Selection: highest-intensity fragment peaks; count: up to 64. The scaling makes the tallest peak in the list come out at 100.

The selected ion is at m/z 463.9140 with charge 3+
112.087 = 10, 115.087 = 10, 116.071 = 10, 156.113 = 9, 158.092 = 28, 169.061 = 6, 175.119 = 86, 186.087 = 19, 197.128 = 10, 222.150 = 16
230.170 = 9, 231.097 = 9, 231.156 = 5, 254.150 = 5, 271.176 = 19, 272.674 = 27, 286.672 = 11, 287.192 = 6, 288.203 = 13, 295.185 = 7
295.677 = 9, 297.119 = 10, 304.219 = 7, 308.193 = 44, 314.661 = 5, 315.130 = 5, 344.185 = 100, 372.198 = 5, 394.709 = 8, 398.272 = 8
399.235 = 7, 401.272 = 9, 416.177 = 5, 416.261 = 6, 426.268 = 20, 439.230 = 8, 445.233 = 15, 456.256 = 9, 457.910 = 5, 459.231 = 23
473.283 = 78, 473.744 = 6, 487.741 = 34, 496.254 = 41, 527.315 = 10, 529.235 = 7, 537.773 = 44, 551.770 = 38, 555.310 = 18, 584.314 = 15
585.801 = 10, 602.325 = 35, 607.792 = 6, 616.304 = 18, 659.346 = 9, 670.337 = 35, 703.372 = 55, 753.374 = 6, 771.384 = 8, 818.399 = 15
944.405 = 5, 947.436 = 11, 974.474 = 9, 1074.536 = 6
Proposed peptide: [TMT6plex]-GREDTEGQIR (0.99)
PTMs: a TMT 6/10/11-plex tag on the N-terminus | Elemental formula: C53[13C]4H97N18[15N]O21 | Precursor error: -0.7 ppm | Backbone bonds with an ion: 9 of 9 | Taxon: Homo sapiens
Fragment ions:
m/z 112.087: R-NH3 immonium
m/z 158.092: y1-NH3
m/z 175.119: y1
m/z 186.087: GQ internal
m/z 222.150: b2(2+)
m/z 230.170: whole tag
m/z 231.097: TE internal
m/z 271.176: y2-NH3
m/z 286.672: b3(2+)
m/z 287.192: b1
m/z 288.203: y2
m/z 297.119: EGQ-H2O internal
m/z 315.130: EGQ internal
m/z 344.185: b4(2+)
m/z 394.709: b5(2+)
m/z 399.235: y3-NH3
m/z 416.177: TEGQ internal
m/z 416.261: y3
m/z 426.268: b2-NH3
m/z 456.256: y4-NH3
m/z 457.910: prec-H2O(3+)
m/z 459.231: b6(2+)
m/z 473.283: y4
m/z 487.741: b7(2+)
m/z 551.770: b8(2+)
m/z 555.310: b3-NH3
m/z 584.314: y5-H2O
m/z 602.325: y5
m/z 670.337: b4-NH3
m/z 703.372: y6
m/z 771.384: b5-NH3
m/z 818.399: y7
m/z 947.436: y8
m/z 974.474: b7

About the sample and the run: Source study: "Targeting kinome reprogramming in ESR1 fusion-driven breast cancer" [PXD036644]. The study covers Homo sapiens and Mus musculus. Experimental condition: material: patient-derived xenograft tumor; clinical group: ER-positive breast cancer; fraction: 04. Digestion: trypsin. Instrument: LTQ Orbitrap; fragmentation: HCD.